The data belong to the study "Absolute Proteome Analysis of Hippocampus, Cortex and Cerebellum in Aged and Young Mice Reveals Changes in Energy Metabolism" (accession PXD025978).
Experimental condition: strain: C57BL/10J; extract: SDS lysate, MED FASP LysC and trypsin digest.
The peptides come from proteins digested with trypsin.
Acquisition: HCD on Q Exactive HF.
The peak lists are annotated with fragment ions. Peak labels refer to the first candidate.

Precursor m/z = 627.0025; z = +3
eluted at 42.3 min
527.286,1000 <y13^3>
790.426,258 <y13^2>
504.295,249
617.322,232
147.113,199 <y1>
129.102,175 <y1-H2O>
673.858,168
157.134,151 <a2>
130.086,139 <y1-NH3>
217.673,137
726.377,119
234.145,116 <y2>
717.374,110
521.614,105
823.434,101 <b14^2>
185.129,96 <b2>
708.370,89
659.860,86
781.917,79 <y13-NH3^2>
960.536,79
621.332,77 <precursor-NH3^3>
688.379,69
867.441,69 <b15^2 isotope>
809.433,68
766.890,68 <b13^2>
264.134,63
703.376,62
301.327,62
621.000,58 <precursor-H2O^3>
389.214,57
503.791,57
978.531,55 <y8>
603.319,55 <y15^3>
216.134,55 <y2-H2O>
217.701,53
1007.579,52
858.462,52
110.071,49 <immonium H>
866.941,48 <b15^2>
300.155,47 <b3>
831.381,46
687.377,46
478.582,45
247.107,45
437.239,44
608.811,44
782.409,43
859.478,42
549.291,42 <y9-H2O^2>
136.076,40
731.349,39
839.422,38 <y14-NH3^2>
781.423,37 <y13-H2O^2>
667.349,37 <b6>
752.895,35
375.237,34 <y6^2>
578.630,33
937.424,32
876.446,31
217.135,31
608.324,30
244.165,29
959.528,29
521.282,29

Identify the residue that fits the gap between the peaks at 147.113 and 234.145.
A residue mass of 87.032, that of serine (S), matches the observed gap of 87.032.

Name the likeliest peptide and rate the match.
ALDPRNPHNDRFVLSK 0.99